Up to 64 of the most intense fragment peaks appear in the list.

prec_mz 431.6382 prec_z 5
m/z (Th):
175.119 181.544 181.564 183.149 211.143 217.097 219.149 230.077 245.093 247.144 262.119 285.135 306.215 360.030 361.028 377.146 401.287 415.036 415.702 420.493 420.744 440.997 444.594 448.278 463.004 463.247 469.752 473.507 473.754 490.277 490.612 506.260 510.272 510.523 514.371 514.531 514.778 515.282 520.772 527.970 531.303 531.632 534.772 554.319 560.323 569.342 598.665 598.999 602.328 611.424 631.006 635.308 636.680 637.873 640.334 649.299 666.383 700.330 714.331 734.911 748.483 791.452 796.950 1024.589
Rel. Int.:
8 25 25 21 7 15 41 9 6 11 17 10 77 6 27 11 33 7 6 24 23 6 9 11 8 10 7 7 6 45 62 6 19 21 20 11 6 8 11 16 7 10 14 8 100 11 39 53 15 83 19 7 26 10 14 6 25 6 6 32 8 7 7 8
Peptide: VFNDPIHGHIEFHPLLIR (almost certain)
Modifications: none; Formula: C102H152N28O24; Error: +0.6 ppm; Intensity explained: 67%; Backbone bonds with an ion: 15 of 17; Protein: Deoxynucleoside triphosphate triphosphohydrolase SAMHD1 (Samhd1, Q60710); Protein positions: 149-166; Observed mass: 2153.155 Da
Peak identities:
175.12 → y1
183.15 → internal-PI-28
211.14 → internal-PI
219.15 → a2
230.08 → internal-ND
247.14 → b2
262.12 → internal-FN
285.14 → internal-FH
306.22 → y5^2
377.15 → internal-FND
401.29 → y3
444.59 → y11^3
448.28 → y7^2
490.28 → y12^3
490.61 → y12^3+i
514.37 → y4
527.97 → y13^3
560.32 → y14^3
569.34 → y9^2
598.67 → y15^3
599.00 → y15^3+i
611.42 → y5
636.68 → y16^3
637.87 → y10^2
666.38 → y11^2
734.91 → y12^2
748.48 → y6
791.45 → y13^2
1024.59 → y8

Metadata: Source organism: Mus musculus. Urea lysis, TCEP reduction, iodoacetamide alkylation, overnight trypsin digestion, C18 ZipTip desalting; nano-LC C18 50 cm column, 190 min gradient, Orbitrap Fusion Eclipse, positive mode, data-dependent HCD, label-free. Conditions of this sample: strain: immortalized bone-marrow-derived macrophages (iBMDM); material: cells; genotype: wild type; treatment: Pam3CSK4 priming then transfected Kdo2-lipid A (double stimulation); time: 6 h priming then 24 h transfection. Proteins were digested with trypsin. Method used for fragmentation: HCD.